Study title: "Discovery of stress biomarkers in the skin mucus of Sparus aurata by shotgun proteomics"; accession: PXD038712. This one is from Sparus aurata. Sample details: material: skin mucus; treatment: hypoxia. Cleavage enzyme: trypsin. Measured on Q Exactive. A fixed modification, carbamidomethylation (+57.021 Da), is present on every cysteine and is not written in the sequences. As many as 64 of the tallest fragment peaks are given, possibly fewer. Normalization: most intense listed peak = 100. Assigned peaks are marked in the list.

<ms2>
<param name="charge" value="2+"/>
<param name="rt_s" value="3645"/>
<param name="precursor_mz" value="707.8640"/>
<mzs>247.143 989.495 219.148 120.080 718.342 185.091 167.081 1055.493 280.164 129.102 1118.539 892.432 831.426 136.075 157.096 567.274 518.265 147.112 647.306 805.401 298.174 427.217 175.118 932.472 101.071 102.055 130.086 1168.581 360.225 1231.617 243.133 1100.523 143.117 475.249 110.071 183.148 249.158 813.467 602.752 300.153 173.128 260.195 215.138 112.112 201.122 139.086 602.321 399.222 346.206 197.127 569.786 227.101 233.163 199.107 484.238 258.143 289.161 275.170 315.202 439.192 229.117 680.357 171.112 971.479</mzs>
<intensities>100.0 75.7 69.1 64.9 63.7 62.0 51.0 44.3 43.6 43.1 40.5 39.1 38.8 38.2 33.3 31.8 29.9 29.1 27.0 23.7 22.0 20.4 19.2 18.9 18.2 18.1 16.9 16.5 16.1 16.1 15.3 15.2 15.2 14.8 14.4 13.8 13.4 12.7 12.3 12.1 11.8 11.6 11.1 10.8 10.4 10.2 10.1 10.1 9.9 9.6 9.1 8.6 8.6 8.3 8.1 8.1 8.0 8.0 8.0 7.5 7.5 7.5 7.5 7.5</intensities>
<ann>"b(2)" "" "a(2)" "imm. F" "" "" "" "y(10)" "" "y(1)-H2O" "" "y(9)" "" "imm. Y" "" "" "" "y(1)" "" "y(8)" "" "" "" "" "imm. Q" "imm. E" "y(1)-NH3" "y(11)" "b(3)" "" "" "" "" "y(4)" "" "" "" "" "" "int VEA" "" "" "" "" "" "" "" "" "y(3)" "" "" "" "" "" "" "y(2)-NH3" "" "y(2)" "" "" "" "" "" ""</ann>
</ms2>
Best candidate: VFIYSSGSVEAQK, 0.99
Mods: none
Formula: C64H99N15O21
Theoretical neutral mass: 1413.7140 Da
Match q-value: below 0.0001
Protein: Enolase-phosphatase E1 (ENOPH1, A0A671WKJ3)
Position in protein: 149-161
Observed mass: 1413.713 Da
Stretches of unproven order: V1-F2, S6-V9